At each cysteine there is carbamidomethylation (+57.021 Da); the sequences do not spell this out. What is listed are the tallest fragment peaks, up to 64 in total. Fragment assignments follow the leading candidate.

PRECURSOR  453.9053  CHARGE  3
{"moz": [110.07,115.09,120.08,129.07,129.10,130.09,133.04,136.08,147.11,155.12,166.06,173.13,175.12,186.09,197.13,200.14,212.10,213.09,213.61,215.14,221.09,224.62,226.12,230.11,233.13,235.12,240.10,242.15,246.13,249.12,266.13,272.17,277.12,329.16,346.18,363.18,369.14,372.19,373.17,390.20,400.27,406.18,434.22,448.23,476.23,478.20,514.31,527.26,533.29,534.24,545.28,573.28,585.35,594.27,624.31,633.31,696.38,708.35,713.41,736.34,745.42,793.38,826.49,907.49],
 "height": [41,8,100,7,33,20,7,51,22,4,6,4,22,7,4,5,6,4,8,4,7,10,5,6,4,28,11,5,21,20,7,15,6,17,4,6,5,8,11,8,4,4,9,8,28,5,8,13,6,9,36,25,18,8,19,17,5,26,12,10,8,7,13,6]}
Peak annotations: 175.12 y1, 272.17 y2, 400.27 y3, 514.31 y4, 585.35 y5, 713.41 y6, 826.49 y7, 277.12 b2, 696.38 y6-NH3, 533.29 y9-H2O++, 249.12 a2, 448.23 p-NH3+++, 120.08 imm(F)
Rank 1: FEQELQANKPR
Probability: 99%
Modified residues: none; Molecular formula: C59H94N18O19; Error: -0.1 ppm; Matched intensity: 27%; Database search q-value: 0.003; Neutral mass: 1358.694 Da; Peptide ends: one end was not made by the enzyme; Stretches of unproven order: F1-E2, Q3-E4

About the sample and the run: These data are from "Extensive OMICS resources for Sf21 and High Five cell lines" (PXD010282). Organisms in this study: Spodoptera frugiperda and Trichoplusia ni. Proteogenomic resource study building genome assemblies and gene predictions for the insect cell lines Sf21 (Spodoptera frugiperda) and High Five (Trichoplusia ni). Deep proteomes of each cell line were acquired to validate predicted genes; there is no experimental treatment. Experimental condition: strain: Sf21; material: cells; extract: tryptic peptides, high pH reversed-phase prefractionated; method: MaxQuant Andromeda peak list, HCD FTMS. The enzyme used for digestion was trypsin. Where isotope peaks gave a fragment's charge, it was converted to its singly charged m/z.